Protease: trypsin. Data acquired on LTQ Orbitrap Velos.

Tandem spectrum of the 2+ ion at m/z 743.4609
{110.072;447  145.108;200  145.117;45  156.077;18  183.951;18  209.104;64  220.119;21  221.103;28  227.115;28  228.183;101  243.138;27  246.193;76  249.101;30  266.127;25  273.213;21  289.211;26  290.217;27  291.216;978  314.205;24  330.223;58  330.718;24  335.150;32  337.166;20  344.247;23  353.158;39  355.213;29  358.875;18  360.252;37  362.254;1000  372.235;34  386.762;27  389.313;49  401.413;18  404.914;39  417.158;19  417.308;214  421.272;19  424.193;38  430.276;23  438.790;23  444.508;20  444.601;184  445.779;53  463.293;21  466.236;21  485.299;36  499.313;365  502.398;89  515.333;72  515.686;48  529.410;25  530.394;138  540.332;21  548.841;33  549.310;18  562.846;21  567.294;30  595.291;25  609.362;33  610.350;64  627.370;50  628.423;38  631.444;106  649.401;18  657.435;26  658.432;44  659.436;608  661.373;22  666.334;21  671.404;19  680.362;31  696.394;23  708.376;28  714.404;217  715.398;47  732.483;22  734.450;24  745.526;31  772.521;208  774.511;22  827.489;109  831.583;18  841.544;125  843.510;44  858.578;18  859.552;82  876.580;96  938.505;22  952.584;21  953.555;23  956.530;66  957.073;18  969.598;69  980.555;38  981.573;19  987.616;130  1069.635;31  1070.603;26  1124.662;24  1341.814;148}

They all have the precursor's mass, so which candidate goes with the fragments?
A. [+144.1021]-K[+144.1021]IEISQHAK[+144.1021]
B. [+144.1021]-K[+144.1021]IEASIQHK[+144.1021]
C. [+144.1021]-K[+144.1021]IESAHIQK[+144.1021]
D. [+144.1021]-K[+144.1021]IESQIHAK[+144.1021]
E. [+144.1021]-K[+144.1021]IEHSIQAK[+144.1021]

A fits best. Count of matched b and y ions: 16 for A, 6 for B, 6 for C, 11 for D and 9 for E.

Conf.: confident
What each peak is: imm H at 110.072 | cleaved tag at 145.108 | internal HA at 209.104 | internal QH at 266.127 | y1 at 291.216 | internal SQH-18 at 335.150 | internal SQH at 353.158 | y2 at 362.254 | b4^2+ at 386.762 | a1 at 389.313 | b1 at 417.308 | b5-18^2+ at 421.272 | internal SQHA at 424.193 | b5^2+ at 430.276 | b6-18^2+ at 485.299 | y3 at 499.313 | a2 at 502.398 | b2 at 530.394 | y4-18 at 609.362 | y4-17 at 610.350 | y4 at 627.370 | a3 at 631.444 | b3 at 659.436 | y5-18 at 696.394 | y5 at 714.404 | parent-18^2+ at 734.450 | b4 at 772.521 | y6 at 827.489 | b5-18 at 841.544 | b5 at 859.552 | y7 at 956.530 | b6-18 at 969.598 | b6 at 987.616 | b7 at 1124.662